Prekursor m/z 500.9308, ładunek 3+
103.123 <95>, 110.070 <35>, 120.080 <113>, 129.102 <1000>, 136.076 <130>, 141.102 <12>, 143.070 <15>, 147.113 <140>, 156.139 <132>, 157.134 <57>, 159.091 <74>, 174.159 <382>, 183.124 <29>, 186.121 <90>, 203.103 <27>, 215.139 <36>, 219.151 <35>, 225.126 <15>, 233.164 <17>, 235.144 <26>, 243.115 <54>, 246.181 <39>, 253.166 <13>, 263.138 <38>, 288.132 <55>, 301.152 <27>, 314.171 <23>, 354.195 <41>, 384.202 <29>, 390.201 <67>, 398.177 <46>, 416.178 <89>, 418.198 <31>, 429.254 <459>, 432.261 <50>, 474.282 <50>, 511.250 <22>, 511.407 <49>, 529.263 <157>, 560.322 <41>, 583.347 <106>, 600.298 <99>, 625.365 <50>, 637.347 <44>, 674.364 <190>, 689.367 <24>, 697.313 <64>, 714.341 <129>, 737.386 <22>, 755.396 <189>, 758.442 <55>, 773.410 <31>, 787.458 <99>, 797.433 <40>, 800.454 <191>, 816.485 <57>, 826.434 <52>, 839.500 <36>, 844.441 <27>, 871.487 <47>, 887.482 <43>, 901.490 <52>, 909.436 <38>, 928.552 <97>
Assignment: KGDDLANINQWVK
How sure: firm
Modified residues: none; Calculated mass: 1499.7732 Da; Explained intensity: 42%; Order not fixed by the main ion series: K1-G2
Fragment ions: y1-18 = 129.10, y1 = 147.11, immonium W = 159.09, b2 = 186.12, y2 = 246.18, b3 = 301.15, b4 = 416.18, y3 = 432.26, b5-18 = 511.25, b5 = 529.26, y4 = 560.32, b6 = 600.30, y5 = 674.36, b7-17 = 697.31, b7 = 714.34, y6 = 787.46, y7 = 901.49

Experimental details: Protein cleavage by trypsin.